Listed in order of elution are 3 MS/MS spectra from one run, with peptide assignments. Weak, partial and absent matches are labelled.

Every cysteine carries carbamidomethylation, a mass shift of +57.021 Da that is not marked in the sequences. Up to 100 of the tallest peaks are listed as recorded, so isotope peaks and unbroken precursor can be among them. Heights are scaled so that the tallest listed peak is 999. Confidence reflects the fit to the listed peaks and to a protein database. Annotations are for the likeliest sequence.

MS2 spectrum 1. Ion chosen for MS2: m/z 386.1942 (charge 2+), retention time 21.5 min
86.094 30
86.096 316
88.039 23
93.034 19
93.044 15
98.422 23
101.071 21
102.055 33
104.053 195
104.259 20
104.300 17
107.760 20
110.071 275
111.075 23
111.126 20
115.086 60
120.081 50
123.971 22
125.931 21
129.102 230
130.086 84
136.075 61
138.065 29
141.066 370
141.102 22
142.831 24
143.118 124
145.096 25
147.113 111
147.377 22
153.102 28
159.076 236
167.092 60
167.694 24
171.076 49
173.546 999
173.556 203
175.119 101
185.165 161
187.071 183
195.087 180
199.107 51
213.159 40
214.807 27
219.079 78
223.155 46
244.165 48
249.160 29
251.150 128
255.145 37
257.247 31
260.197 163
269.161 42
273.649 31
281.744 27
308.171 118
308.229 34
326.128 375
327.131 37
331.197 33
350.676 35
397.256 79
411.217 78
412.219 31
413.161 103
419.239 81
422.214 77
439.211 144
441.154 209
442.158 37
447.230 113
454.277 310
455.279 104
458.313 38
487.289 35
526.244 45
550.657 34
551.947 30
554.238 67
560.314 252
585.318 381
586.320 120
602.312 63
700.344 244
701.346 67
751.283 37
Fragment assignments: y1 147.11; y2 260.20; y3 397.26; y4 454.28; y5 585.32; y6 700.34; y6^2 350.68; b2 187.07; y1-18 129.10; y1-17 130.09; a2 159.08; int GHL 308.17; int MGH 326.13; int MGHL 439.21; int DMGH 441.15; immonium L/I 86.10; immonium D 88.04; immonium M 104.05; immonium H 110.07; immonium H 13C 111.08; int MGH 13C 327.13; int DMGH 13C 442.16; y4 13C 455.28; y5 13C 586.32; y6 13C 701.35
Likeliest peptide: ADMGHLK
Reliability: 99%

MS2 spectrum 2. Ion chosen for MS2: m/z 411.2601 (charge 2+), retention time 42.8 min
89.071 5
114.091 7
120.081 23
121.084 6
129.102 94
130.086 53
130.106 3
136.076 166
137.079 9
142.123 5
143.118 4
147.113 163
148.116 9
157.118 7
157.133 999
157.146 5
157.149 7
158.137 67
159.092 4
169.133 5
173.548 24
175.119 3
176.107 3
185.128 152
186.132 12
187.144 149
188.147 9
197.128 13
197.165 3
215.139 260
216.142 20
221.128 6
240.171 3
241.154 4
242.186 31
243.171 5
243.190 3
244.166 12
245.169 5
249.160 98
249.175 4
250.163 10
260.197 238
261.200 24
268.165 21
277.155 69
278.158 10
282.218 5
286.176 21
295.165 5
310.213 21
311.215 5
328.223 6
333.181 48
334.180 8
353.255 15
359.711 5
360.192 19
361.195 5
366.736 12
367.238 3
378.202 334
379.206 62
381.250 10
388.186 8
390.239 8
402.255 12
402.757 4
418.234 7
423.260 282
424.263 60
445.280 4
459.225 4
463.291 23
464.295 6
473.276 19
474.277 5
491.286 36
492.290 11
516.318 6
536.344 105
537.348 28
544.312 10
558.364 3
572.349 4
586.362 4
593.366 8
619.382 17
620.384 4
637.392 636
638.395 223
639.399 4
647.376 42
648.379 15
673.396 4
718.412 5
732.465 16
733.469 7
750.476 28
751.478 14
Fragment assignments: y1 147.11; y2 260.20; y3 423.26; y4 536.34; y5 637.39; y6 750.48; b2 185.13; b3 286.18; y1-18 129.10; y1-17 130.09; y2-18 242.19; y2-17 243.17; y5-18 619.38; y6-18 732.47; y6-18^2 366.74; b3-18 268.17; b4-18 381.25; b5-18 544.31; a2 157.13; precursor-18^2 402.26; int IT-28 187.14; int IT-18 197.13; int IT 215.14; int LY-28 249.16; int LY 277.16; int ITL-18 310.21; int ITL 328.22; int TLY-18 360.19; int TLY 378.20; int LYL 390.24; int ITLY 491.29; immonium Y 136.08; y1-18 13C 130.11; immonium Y 13C 137.08; y1 13C 148.12; a2 13C 158.14; b2 13C 186.13; int IT-28 13C 188.15; int IT 13C 216.14; y2-18 13C 243.19; int LY-28 13C 250.16; y2 13C 261.20; int LY 13C 278.16; int ITL-18 13C 311.22; int TLY-18 13C 361.20; y6-18^2 13C 367.24; int TLY 13C 379.21; precursor-18^2 13C 402.76; y3 13C 424.26; int ITLY 13C 492.29; y4 13C 537.35; y5-18 13C 620.38; y5 13C 638.40; y5 13C2 639.40; y6-18 13C 733.47; y6 13C 751.48
Likeliest peptide: AITLYLK
Reliability: 99%

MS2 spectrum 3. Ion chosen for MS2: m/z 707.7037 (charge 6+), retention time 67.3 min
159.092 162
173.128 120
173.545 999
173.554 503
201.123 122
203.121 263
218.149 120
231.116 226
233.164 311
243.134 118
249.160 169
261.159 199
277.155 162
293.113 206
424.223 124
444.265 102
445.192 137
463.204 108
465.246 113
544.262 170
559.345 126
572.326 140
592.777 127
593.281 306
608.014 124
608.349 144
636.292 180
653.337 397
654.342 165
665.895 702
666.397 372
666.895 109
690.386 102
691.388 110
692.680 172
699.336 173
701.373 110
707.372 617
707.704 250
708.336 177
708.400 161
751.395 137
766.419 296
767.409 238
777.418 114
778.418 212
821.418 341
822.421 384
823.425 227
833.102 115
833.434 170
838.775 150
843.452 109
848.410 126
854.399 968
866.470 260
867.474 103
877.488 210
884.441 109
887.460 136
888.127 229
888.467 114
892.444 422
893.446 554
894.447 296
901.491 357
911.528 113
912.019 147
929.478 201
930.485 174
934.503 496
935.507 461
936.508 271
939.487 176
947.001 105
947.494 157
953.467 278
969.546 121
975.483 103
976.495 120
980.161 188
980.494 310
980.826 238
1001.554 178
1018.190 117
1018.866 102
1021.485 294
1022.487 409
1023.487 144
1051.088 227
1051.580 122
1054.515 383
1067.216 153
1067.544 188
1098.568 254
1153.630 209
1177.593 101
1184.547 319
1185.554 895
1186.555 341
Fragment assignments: no ion series assigned
Likeliest peptide: unidentified

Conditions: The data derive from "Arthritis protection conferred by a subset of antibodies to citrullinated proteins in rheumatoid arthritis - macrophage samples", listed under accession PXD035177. Biological source: Mus musculus. Experimental condition: material: macrophage protein extract; treatment: LPS stimulation overnight; dose: 500 ng/ml LPS; extract: immunoprecipitation with biotinylated monoclonal antibody. Proteins were subjected to digestion with trypsin. Instrument used: Orbitrap Fusion Lumos. Fragmentation used: HCD.